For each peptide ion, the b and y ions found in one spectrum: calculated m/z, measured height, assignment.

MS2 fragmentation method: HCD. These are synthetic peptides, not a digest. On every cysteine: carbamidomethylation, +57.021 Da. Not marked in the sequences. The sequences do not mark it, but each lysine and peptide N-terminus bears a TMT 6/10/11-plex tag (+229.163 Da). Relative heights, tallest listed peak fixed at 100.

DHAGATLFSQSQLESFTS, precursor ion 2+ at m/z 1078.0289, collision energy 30
207.098 9 y2
345.197 22 b1
354.166 5 y3
441.198 7 y4
482.256 17 b2
553.293 22 b3
565.296 12 b9²⁺
570.241 4 y5
610.315 9 b4
629.325 33 b10²⁺
672.841 46 b11²⁺
681.352 68 b5
683.325 5 y6
736.870 100 b12²⁺
782.399 28 b6
793.412 95 b13²⁺
811.383 3 y7
857.934 78 b14²⁺
895.484 50 b7
901.450 46 b15²⁺
974.984 9 b16²⁺
1042.552 73 b8
1129.584 18 b9
1257.642 29 b10
1344.675 10 b11
1472.733 12 b12
1585.817 5 b13

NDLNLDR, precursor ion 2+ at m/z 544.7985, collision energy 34
175.119 100 y1
290.146 3 y2
344.213 8 b1
403.230 3 y3
459.240 57 b2
517.273 3 y4
572.324 18 b3
630.357 45 y5
686.367 42 b4
745.384 7 y6
799.451 12 b5
914.478 69 b6

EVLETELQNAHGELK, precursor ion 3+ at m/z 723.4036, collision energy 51
359.213 100 b1
376.276 30 y1
406.745 2 y5²⁺
458.281 98 b2
489.360 19 y2
571.365 63 b3
618.402 6 y3
675.424 22 y4
700.408 62 b4
801.456 24 b5
812.483 3 y5
930.498 22 b6
1043.582 2 b7

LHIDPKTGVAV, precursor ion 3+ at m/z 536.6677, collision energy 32
118.086 6 y1
189.123 15 y2
240.660 9 b2²⁺
288.192 1 y3
297.202 5 b3²⁺
343.254 6 b1
354.716 100 b4²⁺
446.261 1 y5
450.789 4 y7²⁺
480.313 34 b2
508.303 2 y8²⁺
581.871 21 b6²⁺
593.397 6 b3
632.395 4 b7²⁺
633.374 1 y10²⁺
660.906 27 b8²⁺
708.424 21 b4
710.440 25 b9²⁺
745.958 10 b10²⁺
900.572 15 y7
1015.599 2 y8

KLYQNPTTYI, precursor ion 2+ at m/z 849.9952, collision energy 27
295.165 5 y2
396.213 2 y3
553.342 30 b5²⁺
587.428 4 b1
594.313 18 y5
601.869 7 b6²⁺
652.392 47 b7²⁺
700.512 3 b2
702.916 100 b8²⁺
708.356 3 y6
784.448 51 b9²⁺
863.576 4 b3
991.634 8 b4
1105.677 19 b5
1303.777 4 b7
1404.825 3 b8

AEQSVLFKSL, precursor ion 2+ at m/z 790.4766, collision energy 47
301.207 64 b1
430.250 75 b2
558.308 63 b3
576.392 19 y3
645.341 100 b4
681.413 2 b8²⁺
723.460 20 y4
744.409 45 b5
836.544 10 y5
857.493 24 b6
935.613 2 y6
1004.561 6 b7
1022.645 3 y7
1150.703 1 y8

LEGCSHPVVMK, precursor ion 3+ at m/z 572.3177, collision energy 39
343.254 11 b1
376.276 46 y1
401.757 9 y5²⁺
457.224 29 b6²⁺
470.286 2 y6²⁺
472.297 18 b2
505.750 5 b7²⁺
507.316 75 y2
529.318 12 b3
555.284 11 b8²⁺
604.818 4 b9²⁺
606.385 100 y3
622.328 1 y9²⁺
689.349 37 b4
705.453 29 y4
776.381 61 b5
802.506 63 y5
913.440 19 b6

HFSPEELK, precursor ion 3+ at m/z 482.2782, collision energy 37
301.168 34 b3²⁺
376.276 100 y1
414.216 13 b5²⁺
422.753 8 y5²⁺
478.737 25 b6²⁺
489.360 69 y2
535.279 6 b7²⁺
601.330 2 b3
618.402 49 y3
747.445 34 y4
827.425 4 b5
844.498 72 y5
931.530 4 y6
956.468 10 b6
1069.552 4 b7
1078.598 7 y7

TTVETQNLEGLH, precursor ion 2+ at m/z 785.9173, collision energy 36
156.077 100 y1
269.161 8 y2
326.182 12 y3
331.218 3 b1
432.266 7 b2
455.225 3 y4
531.334 11 b3
660.377 20 b4
761.424 10 b5
889.483 13 b6
1003.526 17 b7
1116.610 3 b8
1245.652 7 b9
1302.674 8 b10